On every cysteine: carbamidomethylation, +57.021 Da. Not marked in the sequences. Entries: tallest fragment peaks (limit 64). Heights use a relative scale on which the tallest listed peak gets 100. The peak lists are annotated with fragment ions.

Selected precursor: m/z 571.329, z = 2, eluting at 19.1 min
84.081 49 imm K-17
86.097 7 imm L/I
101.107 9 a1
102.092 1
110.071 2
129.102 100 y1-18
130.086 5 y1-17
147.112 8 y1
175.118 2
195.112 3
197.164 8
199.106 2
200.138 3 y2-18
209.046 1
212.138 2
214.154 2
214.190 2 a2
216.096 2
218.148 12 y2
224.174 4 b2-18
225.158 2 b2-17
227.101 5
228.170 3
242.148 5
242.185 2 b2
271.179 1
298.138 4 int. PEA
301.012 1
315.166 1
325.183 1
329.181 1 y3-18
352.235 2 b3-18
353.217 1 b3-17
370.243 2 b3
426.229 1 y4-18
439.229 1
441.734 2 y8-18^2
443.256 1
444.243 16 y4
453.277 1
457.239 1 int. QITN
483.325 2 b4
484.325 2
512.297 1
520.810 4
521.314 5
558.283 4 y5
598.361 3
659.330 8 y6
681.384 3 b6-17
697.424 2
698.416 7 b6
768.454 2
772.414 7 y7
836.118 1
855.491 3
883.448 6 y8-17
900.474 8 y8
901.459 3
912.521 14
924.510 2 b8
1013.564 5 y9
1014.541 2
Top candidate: KIQITNPEAK, 0.99
Modifications: none | Cleavages seen: 8 of 9 | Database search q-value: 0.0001 | From protein: Plastocyanin-like domain-containing protein (NITMOv2_3660, A0A0K2GHG0) | Neutral mass: 1140.643 Da | Residues the ladder does not order: P7-E8
Probable second peptide in the scan: VKGSAVNPVLR (2+, m/z 570.35): y1 = 175.118 | b2 = 228.170 | b5 = 443.256 | y4 = 484.325 | y5 = 598.361 | y9 = 912.521

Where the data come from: Sample organism: Nitrospira moscoviensis. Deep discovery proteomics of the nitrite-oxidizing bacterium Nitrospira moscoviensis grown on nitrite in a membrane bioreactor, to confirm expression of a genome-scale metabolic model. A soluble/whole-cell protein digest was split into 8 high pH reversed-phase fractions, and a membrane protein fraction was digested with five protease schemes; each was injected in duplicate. Experimental condition: run type: fraction series; strain: M-1; genome: NZ_CP011801.1; material: cells; medium: NOB mineral salts medium with nitrite; setting: membrane bioreactor, steady state; extract: soluble protein fraction, high pH reversed-phase fractionated; fraction: high pH fraction 4. Cleavage enzyme: trypsin. The mass spectrometer was Q Exactive.